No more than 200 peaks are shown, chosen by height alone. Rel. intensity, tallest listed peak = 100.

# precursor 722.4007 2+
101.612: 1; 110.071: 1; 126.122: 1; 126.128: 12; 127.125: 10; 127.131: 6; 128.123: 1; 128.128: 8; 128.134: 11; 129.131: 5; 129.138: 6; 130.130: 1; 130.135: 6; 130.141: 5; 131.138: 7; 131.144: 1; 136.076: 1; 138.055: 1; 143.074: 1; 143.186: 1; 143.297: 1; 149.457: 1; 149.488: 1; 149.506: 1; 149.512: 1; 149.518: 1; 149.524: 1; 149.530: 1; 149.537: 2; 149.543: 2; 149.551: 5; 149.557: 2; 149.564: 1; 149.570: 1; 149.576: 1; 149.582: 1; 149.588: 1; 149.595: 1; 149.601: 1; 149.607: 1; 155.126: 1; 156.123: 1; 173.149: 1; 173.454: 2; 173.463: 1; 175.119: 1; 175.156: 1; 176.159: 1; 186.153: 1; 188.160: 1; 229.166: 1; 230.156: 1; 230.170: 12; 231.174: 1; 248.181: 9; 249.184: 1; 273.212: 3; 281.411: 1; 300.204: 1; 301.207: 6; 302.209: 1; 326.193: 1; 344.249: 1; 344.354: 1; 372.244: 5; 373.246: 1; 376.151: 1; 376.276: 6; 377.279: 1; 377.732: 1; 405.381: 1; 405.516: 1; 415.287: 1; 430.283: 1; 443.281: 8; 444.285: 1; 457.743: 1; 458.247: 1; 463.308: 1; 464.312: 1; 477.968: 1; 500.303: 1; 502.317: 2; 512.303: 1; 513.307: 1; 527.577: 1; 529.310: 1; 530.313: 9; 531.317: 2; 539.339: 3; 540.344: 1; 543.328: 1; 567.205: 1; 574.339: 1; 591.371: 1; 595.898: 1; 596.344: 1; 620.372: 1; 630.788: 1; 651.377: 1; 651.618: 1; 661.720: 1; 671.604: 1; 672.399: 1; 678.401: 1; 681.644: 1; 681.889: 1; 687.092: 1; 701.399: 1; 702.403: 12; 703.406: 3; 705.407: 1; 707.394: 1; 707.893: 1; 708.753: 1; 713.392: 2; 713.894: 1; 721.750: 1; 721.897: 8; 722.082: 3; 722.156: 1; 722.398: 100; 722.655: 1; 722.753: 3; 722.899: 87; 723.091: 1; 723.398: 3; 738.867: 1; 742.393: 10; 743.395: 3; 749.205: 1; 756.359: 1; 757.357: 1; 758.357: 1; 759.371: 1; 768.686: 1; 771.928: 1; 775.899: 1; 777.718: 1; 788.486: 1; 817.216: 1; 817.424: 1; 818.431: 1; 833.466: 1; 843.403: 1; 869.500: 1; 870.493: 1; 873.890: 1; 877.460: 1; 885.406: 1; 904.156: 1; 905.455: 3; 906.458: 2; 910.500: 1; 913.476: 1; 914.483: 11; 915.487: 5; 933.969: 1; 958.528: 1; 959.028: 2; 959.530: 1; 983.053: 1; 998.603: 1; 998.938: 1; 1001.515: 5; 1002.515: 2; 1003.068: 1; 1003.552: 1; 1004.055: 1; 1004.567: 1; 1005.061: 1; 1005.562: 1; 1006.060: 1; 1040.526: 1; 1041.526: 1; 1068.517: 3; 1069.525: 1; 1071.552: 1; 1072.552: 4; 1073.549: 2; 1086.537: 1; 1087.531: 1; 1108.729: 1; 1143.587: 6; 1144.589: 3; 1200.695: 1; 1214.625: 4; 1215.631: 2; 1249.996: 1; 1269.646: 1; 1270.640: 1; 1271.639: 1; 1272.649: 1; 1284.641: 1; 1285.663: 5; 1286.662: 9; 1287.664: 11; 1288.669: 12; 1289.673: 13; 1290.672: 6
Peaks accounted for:
376.28 y1 +K(tmt)
539.34 y2 +Y
702.40 y3 +Y
817.42 y4 +D
914.48 y5 +P
457.74 y5++
1001.52 y6 +S
1072.55 y7 +A
1143.59 y8 +A
301.21 b1 +(tmt)-A
372.24 b2 +A
443.28 b3 +A
530.31 b4 +S
742.39 b6 +PD
905.46 b7 +Y
1068.52 b8 +Y
512.30 b4-H2O
273.21 a1
344.25 a2
415.29 a3
502.32 a4
877.46 a7
1040.53 a8
713.39 precursor-H2O++
722.40 precursor++
376.15 internal PDY
136.08 immonium Y
230.17 cleaved tag
126.12 reporter ion
126.13 reporter ion
127.13 reporter ion
127.13 reporter ion
128.12 reporter ion
128.13 reporter ion
128.13 reporter ion
129.13 reporter ion
129.14 reporter ion
130.13 reporter ion
130.14 reporter ion
130.14 reporter ion
131.14 reporter ion
131.14 reporter ion
231.17 cleaved tag iso1
302.21 b1 iso1
373.25 b2 iso1
377.28 y1 iso1
444.29 b3 iso1
458.25 y5++ iso1
531.32 b4 iso1
540.34 y2 iso1
703.41 y3 iso1
713.89 precursor-H2O++ iso1
722.90 precursor++ iso1
723.40 precursor++ iso2
743.40 b6 iso1
818.43 y4 iso1
906.46 b7 iso1
915.49 y5 iso1
1002.52 y6 iso1
1041.53 a8 iso1
1069.53 b8 iso1
1073.55 y7 iso1
1144.59 y8 iso1
Shortlist:
1. (tmt)-AAASPDYYK(tmt): 99%
Matched intensity: 72%; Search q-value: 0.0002; Protein: Pyruvate dehydrogenase E1 component subunit alpha, testis-specific form, mitochondrial (PDHA2, P29803); Taxon: Homo sapiens; Measured neutral mass: 1442.787 Da; Order not shown by the fragments: none

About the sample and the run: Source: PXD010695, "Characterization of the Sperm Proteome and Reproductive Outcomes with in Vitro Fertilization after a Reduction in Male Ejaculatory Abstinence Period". Organism of origin: Homo sapiens. The proteins underwent trypsin digestion. Acquisition details: instrument Orbitrap Fusion, fragmentation HCD.